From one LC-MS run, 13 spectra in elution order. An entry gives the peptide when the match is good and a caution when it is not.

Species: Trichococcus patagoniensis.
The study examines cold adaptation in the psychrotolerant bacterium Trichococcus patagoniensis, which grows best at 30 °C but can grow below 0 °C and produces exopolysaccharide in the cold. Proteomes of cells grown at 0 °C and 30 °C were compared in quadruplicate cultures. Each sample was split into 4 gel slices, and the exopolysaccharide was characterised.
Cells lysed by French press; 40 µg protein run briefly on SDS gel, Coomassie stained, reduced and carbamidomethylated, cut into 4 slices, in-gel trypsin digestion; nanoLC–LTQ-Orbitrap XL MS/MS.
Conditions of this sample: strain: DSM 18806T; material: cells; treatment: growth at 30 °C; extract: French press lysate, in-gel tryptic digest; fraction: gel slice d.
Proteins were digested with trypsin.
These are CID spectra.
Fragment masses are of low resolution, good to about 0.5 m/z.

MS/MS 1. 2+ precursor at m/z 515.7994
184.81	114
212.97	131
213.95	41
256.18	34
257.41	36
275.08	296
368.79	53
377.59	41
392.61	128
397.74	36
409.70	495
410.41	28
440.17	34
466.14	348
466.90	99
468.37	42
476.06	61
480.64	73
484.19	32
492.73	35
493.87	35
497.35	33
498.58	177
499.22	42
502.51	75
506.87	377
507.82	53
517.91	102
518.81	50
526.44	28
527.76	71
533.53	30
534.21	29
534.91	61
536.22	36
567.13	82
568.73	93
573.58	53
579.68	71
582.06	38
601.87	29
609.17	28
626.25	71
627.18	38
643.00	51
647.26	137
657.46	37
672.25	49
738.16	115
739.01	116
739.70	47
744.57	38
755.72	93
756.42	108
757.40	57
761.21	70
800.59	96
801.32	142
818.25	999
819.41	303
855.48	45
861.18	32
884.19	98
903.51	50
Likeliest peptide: VLGNGSVEKK (95%)
Fragment ions:
184.81	114	?
212.97	131	b2
213.95	41	?
256.18	34	?
257.41	36	?
275.08	296	y2
368.79	53	?
377.59	41	?
392.61	128	?
397.74	36	?
409.70	495	y8++
410.41	28	?
440.17	34	?
466.14	348	y9++
466.90	99	?
468.37	42	?
476.06	61	?
480.64	73	?
484.19	32	?
492.73	35	?
493.87	35	?
497.35	33	?
498.58	177	?
499.22	42	?
502.51	75	?
506.87	377	p-H2O++
507.82	53	?
517.91	102	?
518.81	50	?
526.44	28	?
527.76	71	?
533.53	30	?
534.21	29	?
534.91	61	?
536.22	36	?
567.13	82	?
568.73	93	?
573.58	53	?
579.68	71	?
582.06	38	?
601.87	29	?
609.17	28	b7-H2O
626.25	71	?
627.18	38	?
643.00	51	?
647.26	137	y6
657.46	37	?
672.25	49	?
738.16	115	b8-H2O
739.01	116	?
739.70	47	?
744.57	38	?
755.72	93	?
756.42	108	b8
757.40	57	b8 isotope
761.21	70	y7
800.59	96	?
801.32	142	y8-NH3
818.25	999	y8
819.41	303	y8 isotope
855.48	45	?
861.18	32	?
884.19	98	b9
903.51	50	?

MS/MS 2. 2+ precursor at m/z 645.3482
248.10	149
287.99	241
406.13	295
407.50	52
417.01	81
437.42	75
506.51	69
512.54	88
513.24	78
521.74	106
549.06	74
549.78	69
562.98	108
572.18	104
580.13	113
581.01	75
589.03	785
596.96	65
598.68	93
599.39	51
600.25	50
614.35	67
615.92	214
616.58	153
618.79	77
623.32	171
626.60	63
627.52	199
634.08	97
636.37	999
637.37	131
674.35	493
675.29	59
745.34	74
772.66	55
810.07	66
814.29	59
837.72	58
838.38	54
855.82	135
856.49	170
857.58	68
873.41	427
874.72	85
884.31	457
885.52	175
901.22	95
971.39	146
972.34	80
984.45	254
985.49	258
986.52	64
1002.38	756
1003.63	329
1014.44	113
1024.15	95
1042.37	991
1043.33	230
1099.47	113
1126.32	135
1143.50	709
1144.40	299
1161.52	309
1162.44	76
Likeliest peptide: no confident match

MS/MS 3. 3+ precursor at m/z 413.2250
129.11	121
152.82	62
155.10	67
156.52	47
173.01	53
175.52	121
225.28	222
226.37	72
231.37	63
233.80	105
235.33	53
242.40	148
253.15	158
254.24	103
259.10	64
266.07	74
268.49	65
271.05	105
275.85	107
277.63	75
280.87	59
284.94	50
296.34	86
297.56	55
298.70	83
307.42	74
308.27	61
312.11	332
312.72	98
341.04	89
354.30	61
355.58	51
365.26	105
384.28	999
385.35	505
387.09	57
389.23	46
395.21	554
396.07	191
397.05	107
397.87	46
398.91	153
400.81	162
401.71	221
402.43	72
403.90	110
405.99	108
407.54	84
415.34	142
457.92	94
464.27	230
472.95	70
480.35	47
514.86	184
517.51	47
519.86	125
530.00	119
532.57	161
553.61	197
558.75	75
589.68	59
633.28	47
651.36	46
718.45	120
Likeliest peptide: no confident match

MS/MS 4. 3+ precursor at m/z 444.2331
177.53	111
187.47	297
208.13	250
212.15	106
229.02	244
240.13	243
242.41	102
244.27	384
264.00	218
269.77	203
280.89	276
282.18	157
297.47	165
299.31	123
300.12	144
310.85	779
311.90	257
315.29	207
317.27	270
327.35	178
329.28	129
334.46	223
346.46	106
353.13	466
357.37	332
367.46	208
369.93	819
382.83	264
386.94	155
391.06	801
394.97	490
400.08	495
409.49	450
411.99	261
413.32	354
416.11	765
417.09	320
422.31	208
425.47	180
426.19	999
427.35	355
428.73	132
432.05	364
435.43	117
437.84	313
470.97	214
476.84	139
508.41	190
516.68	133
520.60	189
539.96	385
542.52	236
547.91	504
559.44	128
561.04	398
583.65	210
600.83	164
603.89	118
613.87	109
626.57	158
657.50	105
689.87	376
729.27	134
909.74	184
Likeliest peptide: no confident match

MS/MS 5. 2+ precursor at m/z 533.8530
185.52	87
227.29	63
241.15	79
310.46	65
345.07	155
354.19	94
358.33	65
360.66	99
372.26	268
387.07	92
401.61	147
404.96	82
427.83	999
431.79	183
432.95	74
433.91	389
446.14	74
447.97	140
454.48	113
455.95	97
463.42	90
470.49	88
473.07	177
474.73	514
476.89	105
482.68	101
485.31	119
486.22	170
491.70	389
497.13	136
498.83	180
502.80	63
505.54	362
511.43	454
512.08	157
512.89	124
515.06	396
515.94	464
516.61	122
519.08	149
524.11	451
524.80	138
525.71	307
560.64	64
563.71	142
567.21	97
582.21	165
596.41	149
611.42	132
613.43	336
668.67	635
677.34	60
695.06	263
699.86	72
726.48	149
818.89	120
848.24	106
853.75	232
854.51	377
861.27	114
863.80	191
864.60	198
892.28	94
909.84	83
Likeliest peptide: LVKLQIPAGK (98%)
Fragment ions:
185.52	87	?
227.29	63	?
241.15	79	?
310.46	65	?
345.07	155	?
354.19	94	y4-H2O
358.33	65	?
360.66	99	?
372.26	268	y4
387.07	92	?
401.61	147	?
404.96	82	?
427.83	999	y8++
431.79	183	?
432.95	74	?
433.91	389	?
446.14	74	?
447.97	140	?
454.48	113	b4
455.95	97	?
463.42	90	?
470.49	88	?
473.07	177	?
474.73	514	?
476.89	105	?
482.68	101	?
485.31	119	y5
486.22	170	?
491.70	389	?
497.13	136	?
498.83	180	?
502.80	63	?
505.54	362	?
511.43	454	?
512.08	157	?
512.89	124	?
515.06	396	?
515.94	464	?
516.61	122	?
519.08	149	?
524.11	451	?
524.80	138	p-H2O++
525.71	307	p-NH3++
560.64	64	?
563.71	142	?
567.21	97	?
582.21	165	b5
596.41	149	?
611.42	132	?
613.43	336	y6
668.67	635	?
677.34	60	b6-H2O
695.06	263	?
699.86	72	?
726.48	149	y7
818.89	120	?
848.24	106	?
853.75	232	?
854.51	377	y8
861.27	114	?
863.80	191	?
864.60	198	?
892.28	94	?
909.84	83	?

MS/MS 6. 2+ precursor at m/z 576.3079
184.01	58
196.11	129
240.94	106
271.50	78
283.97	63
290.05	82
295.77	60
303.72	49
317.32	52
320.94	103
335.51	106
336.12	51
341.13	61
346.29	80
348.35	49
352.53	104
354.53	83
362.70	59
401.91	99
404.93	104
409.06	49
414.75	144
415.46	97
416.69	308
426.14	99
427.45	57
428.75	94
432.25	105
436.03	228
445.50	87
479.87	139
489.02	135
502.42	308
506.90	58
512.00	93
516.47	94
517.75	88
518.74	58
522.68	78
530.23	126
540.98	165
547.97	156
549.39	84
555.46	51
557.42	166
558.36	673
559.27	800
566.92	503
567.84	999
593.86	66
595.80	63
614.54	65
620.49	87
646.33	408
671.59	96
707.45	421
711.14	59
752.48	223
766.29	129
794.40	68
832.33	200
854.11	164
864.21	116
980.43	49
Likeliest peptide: none found

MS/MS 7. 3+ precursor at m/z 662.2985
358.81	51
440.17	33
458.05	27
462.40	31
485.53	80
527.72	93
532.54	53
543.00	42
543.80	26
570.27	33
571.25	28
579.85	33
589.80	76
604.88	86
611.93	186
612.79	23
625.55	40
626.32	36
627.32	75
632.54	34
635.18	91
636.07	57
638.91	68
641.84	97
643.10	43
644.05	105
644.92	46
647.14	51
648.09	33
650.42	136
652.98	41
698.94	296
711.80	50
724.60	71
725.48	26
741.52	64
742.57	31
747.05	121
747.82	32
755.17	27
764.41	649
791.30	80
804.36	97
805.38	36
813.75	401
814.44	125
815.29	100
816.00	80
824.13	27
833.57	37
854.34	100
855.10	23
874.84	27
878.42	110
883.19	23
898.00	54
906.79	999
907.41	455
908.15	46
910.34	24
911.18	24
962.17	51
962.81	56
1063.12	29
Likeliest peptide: ATGEVMAM(+15.99)GHTFEESMLK (70%) or ATGEVMAMGHTFEESM(+15.99)LK (20%)
The peaks do not settle the modification site.
Fragment ions (top candidate):
358.81	51	?
440.17	33	b5-H2O
458.05	27	?
462.40	31	?
485.53	80	?
527.72	93	?
532.54	53	?
543.00	42	?
543.80	26	?
570.27	33	?
571.25	28	?
579.85	33	?
589.80	76	y10++
604.88	86	?
611.93	186	?
612.79	23	?
625.55	40	?
626.32	36	?
627.32	75	?
632.54	34	?
635.18	91	?
636.07	57	?
638.91	68	?
641.84	97	?
643.10	43	?
644.05	105	?
644.92	46	?
647.14	51	?
648.09	33	?
650.42	136	?
652.98	41	?
698.94	296	y12++
711.80	50	?
724.60	71	?
725.48	26	?
741.52	64	?
742.57	31	?
747.05	121	?
747.82	32	?
755.17	27	?
764.41	649	y13++
791.30	80	?
804.36	97	?
805.38	36	?
813.75	401	y14++
814.44	125	?
815.29	100	?
816.00	80	?
824.13	27	?
833.57	37	?
854.34	100	b16-H2O++
855.10	23	?
874.84	27	?
878.42	110	y15++
883.19	23	?
898.00	54	?
906.79	999	y16++
907.41	455	?
908.15	46	?
910.34	24	?
911.18	24	?
962.17	51	?
962.81	56	?
1063.12	29	?

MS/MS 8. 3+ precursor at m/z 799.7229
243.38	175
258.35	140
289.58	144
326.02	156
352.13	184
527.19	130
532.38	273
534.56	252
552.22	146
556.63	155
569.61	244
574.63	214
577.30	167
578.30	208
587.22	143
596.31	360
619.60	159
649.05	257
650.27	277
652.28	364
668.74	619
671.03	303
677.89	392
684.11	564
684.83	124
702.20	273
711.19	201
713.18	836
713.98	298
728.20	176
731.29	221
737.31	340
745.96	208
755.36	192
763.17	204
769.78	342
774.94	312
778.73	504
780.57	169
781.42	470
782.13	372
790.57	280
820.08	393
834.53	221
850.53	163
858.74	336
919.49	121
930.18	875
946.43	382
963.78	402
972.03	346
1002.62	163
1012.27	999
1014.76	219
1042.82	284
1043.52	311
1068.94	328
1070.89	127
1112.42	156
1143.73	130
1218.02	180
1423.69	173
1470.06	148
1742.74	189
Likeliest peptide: FILENIEIANQM(+15.99)GITGEDAM(+15.99)R (25%)
Fragment ions:
243.38	175	?
258.35	140	?
289.58	144	?
326.02	156	?
352.13	184	?
527.19	130	?
532.38	273	?
534.56	252	?
552.22	146	?
556.63	155	y10++
569.61	244	?
574.63	214	?
577.30	167	?
578.30	208	?
587.22	143	?
596.31	360	?
619.60	159	?
649.05	257	?
650.27	277	?
652.28	364	?
668.74	619	?
671.03	303	?
677.89	392	y12++
684.11	564	?
684.83	124	?
702.20	273	?
711.19	201	?
713.18	836	y13++
713.98	298	?
728.20	176	?
731.29	221	?
737.31	340	?
745.96	208	?
755.36	192	?
763.17	204	?
769.78	342	y14++
774.94	312	?
778.73	504	?
780.57	169	?
781.42	470	?
782.13	372	?
790.57	280	?
820.08	393	?
834.53	221	y15++
850.53	163	?
858.74	336	?
919.49	121	?
930.18	875	?
946.43	382	?
963.78	402	?
972.03	346	?
1002.62	163	?
1012.27	999	y18++
1014.76	219	?
1042.82	284	?
1043.52	311	b9
1068.94	328	y19++
1070.89	127	?
1112.42	156	y10
1143.73	130	?
1218.02	180	?
1423.69	173	?
1470.06	148	?
1742.74	189	?

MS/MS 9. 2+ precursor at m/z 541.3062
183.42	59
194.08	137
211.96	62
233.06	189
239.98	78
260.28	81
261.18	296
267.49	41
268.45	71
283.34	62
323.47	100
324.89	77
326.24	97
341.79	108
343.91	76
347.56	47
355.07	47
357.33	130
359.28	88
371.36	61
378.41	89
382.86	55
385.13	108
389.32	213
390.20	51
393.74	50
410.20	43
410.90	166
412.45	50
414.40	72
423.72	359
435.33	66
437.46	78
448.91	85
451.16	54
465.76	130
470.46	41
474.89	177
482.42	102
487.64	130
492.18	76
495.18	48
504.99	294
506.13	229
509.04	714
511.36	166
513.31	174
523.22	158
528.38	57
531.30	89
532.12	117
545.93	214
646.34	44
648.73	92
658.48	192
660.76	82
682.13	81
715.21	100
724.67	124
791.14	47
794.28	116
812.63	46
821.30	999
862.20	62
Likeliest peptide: LFYLGEALR (25%)
Fragment ions:
183.42	59	?
194.08	137	?
211.96	62	?
233.06	189	a2
239.98	78	?
260.28	81	?
261.18	296	b2
267.49	41	?
268.45	71	?
283.34	62	?
323.47	100	?
324.89	77	?
326.24	97	?
341.79	108	?
343.91	76	?
347.56	47	?
355.07	47	?
357.33	130	?
359.28	88	y3
371.36	61	?
378.41	89	?
382.86	55	?
385.13	108	?
389.32	213	?
390.20	51	?
393.74	50	?
410.20	43	?
410.90	166	?
412.45	50	?
414.40	72	?
423.72	359	?
435.33	66	?
437.46	78	?
448.91	85	?
451.16	54	?
465.76	130	?
470.46	41	?
474.89	177	?
482.42	102	?
487.64	130	?
492.18	76	?
495.18	48	?
504.99	294	?
506.13	229	?
509.04	714	?
511.36	166	?
513.31	174	?
523.22	158	?
528.38	57	?
531.30	89	?
532.12	117	p-H2O++
545.93	214	?
646.34	44	?
648.73	92	?
658.48	192	y6
660.76	82	?
682.13	81	?
715.21	100	?
724.67	124	?
791.14	47	?
794.28	116	b7
812.63	46	?
821.30	999	y7
862.20	62	?

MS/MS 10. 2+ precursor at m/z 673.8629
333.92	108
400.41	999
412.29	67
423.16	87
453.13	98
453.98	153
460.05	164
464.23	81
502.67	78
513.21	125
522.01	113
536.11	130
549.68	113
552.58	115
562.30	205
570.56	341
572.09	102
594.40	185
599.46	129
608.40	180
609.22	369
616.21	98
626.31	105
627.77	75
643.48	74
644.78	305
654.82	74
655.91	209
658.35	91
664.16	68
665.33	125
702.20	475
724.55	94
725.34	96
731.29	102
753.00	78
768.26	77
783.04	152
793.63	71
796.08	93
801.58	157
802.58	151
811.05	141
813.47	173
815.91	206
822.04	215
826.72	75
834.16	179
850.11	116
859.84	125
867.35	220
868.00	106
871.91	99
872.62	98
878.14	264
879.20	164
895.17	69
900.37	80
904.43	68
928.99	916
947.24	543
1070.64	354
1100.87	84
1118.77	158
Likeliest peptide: EM(+15.99)PFSLLIPAGR (65%)
Fragment ions:
333.92	108	?
400.41	999	y4
412.29	67	?
423.16	87	?
453.13	98	?
453.98	153	?
460.05	164	?
464.23	81	?
502.67	78	?
513.21	125	y5
522.01	113	?
536.11	130	y10++
549.68	113	?
552.58	115	?
562.30	205	?
570.56	341	?
572.09	102	?
594.40	185	?
599.46	129	?
608.40	180	b5 or y6-H2O
609.22	369	y11++
616.21	98	?
626.31	105	y6
627.77	75	?
643.48	74	?
644.78	305	?
654.82	74	?
655.91	209	?
658.35	91	?
664.16	68	?
665.33	125	?
702.20	475	?
724.55	94	?
725.34	96	?
731.29	102	?
753.00	78	?
768.26	77	?
783.04	152	?
793.63	71	?
796.08	93	?
801.58	157	?
802.58	151	?
811.05	141	?
813.47	173	?
815.91	206	?
822.04	215	?
826.72	75	y8
834.16	179	?
850.11	116	?
859.84	125	?
867.35	220	?
868.00	106	?
871.91	99	?
872.62	98	?
878.14	264	?
879.20	164	?
895.17	69	?
900.37	80	?
904.43	68	?
928.99	916	?
947.24	543	?
1070.64	354	y10
1100.87	84	?
1118.77	158	?

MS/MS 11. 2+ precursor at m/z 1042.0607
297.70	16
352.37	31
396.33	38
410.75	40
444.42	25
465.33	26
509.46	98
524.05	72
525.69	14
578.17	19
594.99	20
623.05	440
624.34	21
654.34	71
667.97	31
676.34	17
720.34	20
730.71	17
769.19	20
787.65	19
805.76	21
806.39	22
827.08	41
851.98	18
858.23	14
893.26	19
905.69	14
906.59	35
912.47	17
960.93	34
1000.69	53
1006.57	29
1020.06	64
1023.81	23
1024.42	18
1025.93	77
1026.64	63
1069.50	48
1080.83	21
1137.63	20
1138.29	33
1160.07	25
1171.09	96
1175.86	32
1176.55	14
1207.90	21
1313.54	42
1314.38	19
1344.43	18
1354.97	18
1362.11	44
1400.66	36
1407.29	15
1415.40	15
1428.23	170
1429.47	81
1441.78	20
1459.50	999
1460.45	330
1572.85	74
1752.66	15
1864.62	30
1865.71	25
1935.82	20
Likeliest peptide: unknown

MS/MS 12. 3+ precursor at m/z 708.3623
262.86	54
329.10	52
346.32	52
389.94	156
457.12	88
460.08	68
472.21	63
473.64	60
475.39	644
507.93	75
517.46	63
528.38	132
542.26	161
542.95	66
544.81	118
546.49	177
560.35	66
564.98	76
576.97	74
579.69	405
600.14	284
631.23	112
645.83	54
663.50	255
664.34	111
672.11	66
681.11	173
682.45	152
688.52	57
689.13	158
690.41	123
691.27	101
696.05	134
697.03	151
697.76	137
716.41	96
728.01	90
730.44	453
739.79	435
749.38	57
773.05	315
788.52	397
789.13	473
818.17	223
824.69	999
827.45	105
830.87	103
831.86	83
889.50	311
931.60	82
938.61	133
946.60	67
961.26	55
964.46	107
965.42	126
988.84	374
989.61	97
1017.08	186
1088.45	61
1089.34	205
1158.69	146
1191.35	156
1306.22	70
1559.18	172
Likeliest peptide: M(+15.99)LADLAVTDAAAFTAVAEQAK (99%)
Fragment ions:
262.86	54	?
329.10	52	?
346.32	52	y3
389.94	156	?
457.12	88	?
460.08	68	?
472.21	63	?
473.64	60	?
475.39	644	y4
507.93	75	?
517.46	63	?
528.38	132	y5-H2O
542.26	161	b5-H2O
542.95	66	?
544.81	118	b11++ or y11-H2O++
546.49	177	y5
560.35	66	b5
564.98	76	?
576.97	74	?
579.69	405	?
600.14	284	?
631.23	112	b6
645.83	54	?
663.50	255	?
664.34	111	?
672.11	66	?
681.11	173	?
682.45	152	?
688.52	57	y14-H2O++
689.13	158	?
690.41	123	?
691.27	101	?
696.05	134	?
697.03	151	?
697.76	137	y14++
716.41	96	y7
728.01	90	?
730.44	453	b7
739.79	435	b15++
749.38	57	?
773.05	315	?
788.52	397	?
789.13	473	b16++
818.17	223	?
824.69	999	b17++
827.45	105	?
830.87	103	?
831.86	83	?
889.50	311	b18++
931.60	82	?
938.61	133	?
946.60	67	?
961.26	55	?
964.46	107	y9
965.42	126	?
988.84	374	y20++
989.61	97	?
1017.08	186	?
1088.45	61	b11
1089.34	205	?
1158.69	146	?
1191.35	156	?
1306.22	70	?
1559.18	172	?

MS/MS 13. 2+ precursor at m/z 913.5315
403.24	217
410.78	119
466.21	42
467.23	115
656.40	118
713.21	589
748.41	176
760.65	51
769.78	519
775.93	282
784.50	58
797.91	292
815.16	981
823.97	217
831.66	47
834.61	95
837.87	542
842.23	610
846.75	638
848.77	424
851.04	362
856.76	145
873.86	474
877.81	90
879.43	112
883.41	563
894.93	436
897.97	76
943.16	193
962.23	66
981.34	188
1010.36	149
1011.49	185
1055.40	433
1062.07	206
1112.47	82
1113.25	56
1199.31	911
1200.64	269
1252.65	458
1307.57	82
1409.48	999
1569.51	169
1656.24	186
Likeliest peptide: no confident match